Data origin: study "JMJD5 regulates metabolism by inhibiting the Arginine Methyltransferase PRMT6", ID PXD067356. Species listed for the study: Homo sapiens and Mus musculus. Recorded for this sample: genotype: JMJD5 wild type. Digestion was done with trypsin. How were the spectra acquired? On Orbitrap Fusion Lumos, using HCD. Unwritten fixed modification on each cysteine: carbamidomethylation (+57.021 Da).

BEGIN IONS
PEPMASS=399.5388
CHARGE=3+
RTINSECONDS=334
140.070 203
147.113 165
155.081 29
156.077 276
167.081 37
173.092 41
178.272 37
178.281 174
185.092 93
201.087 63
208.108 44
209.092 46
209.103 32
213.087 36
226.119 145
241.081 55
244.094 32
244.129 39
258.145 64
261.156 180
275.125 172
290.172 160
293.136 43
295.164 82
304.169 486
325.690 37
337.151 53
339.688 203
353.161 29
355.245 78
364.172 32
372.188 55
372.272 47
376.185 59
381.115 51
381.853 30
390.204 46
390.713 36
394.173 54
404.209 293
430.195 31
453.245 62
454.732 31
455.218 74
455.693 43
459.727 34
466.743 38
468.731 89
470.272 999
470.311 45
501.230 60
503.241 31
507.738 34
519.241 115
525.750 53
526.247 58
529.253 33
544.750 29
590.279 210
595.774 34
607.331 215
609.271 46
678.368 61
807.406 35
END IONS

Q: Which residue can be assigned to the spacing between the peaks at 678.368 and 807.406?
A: gap=129.038; residue=glutamate (E); residue mass=129.043

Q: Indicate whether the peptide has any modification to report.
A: No reportable modification.

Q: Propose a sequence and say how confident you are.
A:
1. RVVDHAEENK (prob. 0.99)

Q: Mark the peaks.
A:
* 147.11 = y1
* 261.16 = y2
* 519.24 = y4
* 590.28 = y5
* 364.17 = y6++
* 355.25 = b3
* 470.27 = b4
* 607.33 = b5
* 304.17 = b5++
* 678.37 = b6
* 339.69 = b6++
* 807.41 = b7
* 404.21 = b7++
* 468.73 = b8++
* 525.75 = b9++
* 244.13 = y2-NH3
* 372.19 = y3-H2O
* 501.23 = y4-H2O
* 453.25 = b4-NH3
* 295.16 = b5-H2O++
* 459.73 = b8-H2O++
* 173.09 = int. AE-CO
* 201.09 = int. AE
* 209.10 = int. HA
* 244.09 = int. EN
* 526.25 = b9++ isotope

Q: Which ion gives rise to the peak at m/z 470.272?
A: You are looking at b4 at m/z 470.272, which corresponds to the first 4 residues (RVVD), charge 1+.